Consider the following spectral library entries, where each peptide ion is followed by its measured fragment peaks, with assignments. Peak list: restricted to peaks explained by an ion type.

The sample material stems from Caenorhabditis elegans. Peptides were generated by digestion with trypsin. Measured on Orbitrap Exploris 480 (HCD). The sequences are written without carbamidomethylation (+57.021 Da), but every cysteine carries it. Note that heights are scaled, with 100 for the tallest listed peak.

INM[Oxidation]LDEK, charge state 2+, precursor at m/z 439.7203
129.102	100	y(1)-H2O
130.086	25	y(1)-NH3
147.112	53	y(1)
228.133	12	b(2)
258.142	29	y(2)-H2O
262.084	13	internal NM[Oxidation]
276.154	32	y(2)
375.165	12	b(3)
391.182	21	y(3)
431.204	13	prec-NH3^2+
488.263	9	b(4)
490.194	11	internal NM[Oxidation]LD
504.267	24	y(4)
587.299	17	y(5)-CH4SO
651.313	52	y(5)
701.343	35	y(6)-CH4SO
748.315	18	y(6)-NH3
765.337	72	y(6)
Confidence: 0.90

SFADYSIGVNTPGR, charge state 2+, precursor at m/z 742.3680
120.080	52	imm(F)
136.075	31	imm(Y)
207.111	100	a(2)
235.106	58	b(2)
329.191	26	y(3)
544.281	35	y(5)
643.346	29	y(6)
700.373	98	y(7)
813.442	21	y(8)
900.493	79	y(9)
1063.555	38	y(10)
1178.574	49	y(11)
Confidence: 0.90

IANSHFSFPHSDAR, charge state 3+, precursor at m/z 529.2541
120.080	65	imm(F)
157.133	43	a(2)
175.118	32	y(1)
185.127	27	b(2)
225.098	20	internal SH
246.155	100	y(2)
341.664	37	y(6)^2+
448.213	41	y(4)
467.878	20	y(12)^3+
491.558	38	y(13)^3+
523.255	16	b(5)
532.247	14	y(9)^2+
585.270	33	y(5)
600.779	22	y(10)^2+
644.288	16	y(11)^2+
682.321	88	y(6)
701.317	17	y(12)^2+
736.833	24	y(13)^2+
737.332	26	y(13)^2+ iso1
829.382	40	y(7)
916.425	43	y(8)
1063.488	37	y(9)
Confidence: 0.99